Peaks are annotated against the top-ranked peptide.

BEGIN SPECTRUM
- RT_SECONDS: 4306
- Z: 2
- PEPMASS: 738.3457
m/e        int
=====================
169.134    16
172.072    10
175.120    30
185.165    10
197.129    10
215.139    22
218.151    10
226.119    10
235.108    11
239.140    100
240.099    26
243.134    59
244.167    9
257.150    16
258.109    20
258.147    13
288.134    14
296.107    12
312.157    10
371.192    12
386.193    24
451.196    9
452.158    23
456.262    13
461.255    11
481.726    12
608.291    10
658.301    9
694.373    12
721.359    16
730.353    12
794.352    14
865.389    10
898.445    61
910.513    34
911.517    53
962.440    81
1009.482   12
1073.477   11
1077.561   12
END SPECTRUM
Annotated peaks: 461.255 y3 +WQK, 608.291 y4 +M(ox), 794.352 y6 +GE, 865.389 y7 +A, 962.440 y8 +P, 481.726 y8^2+, 257.150 b2 +(ac)-TL, 386.193 b3 +E, 258.147 y2-NH3, 730.353 y6-CH4SO, 898.445 y8-CH4SO, 1073.477 y9-NH3, 658.301 y11-NH3^2+, 239.140 b2-H2O, 721.359 b7-H2O, 226.119 internal PAG, 240.099 internal AGE-H2O, 258.109 internal AGE, 371.192 internal LEQ
Rank 1: (ac)-TLEQPAGEM(ox)WQK, very high, 99%
Mods: acetylation on the N-terminus and oxidation on M9; Formula: C64H98N16O22S; Monoisotopic mass: 1474.6762 Da; Share of listed intensity explained: 54%; Cleavages seen: 7 of 11; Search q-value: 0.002; Species: Bombyx mori; Measured neutral mass: 1474.677 Da; Order not fixed by the main ion series: T1-L2, G7-E8, W10-K12

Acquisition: Sampled organism(s): Bombyx mori. The sample: material: whole animal; time: pupa, day 3 post-pupation; stage: pupa. Digestion protease: trypsin. For these measurements the instrument was Orbitrap Exploris 480 and fragmentation was done by HCD.